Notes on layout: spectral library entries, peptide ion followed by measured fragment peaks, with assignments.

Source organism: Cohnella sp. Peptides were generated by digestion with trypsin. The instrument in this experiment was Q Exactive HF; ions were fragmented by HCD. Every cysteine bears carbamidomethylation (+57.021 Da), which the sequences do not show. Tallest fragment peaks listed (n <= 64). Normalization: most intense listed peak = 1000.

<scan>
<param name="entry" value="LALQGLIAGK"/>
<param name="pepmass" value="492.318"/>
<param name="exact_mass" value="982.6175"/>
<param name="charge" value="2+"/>
<mass_to_charge>101.07 110.07 120.08 129.10 130.09 131.12 136.08 143.12 147.11 157.13 157.15 159.09 173.13 175.12 185.13 185.15 186.13 187.15 204.13 215.14 225.12 226.12 233.17 242.15 244.13 247.11 253.19 275.17 284.20 294.18 298.21 299.17 303.52 313.19 315.24 332.20 334.71 343.72 355.24 367.24 384.26 388.26 391.75 395.23 400.26 412.26 460.25 466.27 483.29 501.34 513.28 558.36 596.38 628.41 629.39 668.41 669.39 670.41 686.42 729.37 739.46 799.50 853.52 870.54</mass_to_charge>
<intensity>109 115 267 385 94 124 101 39 183 877 40 40 39 164 1000 42 44 75 209 53 56 76 38 307 42 72 49 364 61 69 107 99 151 40 64 46 58 50 85 43 48 181 40 44 135 81 57 73 72 65 63 869 58 42 55 87 363 62 504 39 107 690 43 365</intensity>
<ann>"imm(Q)" "" "" "y(1)-H2O" "y(1)-NH3" "" "" "" "y(1)" "a(2)" "" "" "" "" "b(2)" "" "" "" "y(2)" "" "" "" "" "internal LQ" "" "" "" "y(3)" "internal GLI" "" "b(3)" "internal LQG" "" "internal ALQ" "" "" "" "y(7)(2+)" "internal GLIA" "" "" "y(4)" "y(8)-NH3(2+)" "" "y(8)(2+)" "internal LQGL" "" "b(5)-NH3" "b(5)" "y(5)" "" "y(6)" "b(6)" "" "" "" "y(7)-NH3" "" "y(7)" "" "" "y(8)" "y(9)-NH3" "y(9)"</ann>
</scan>
Probability correct: 0.99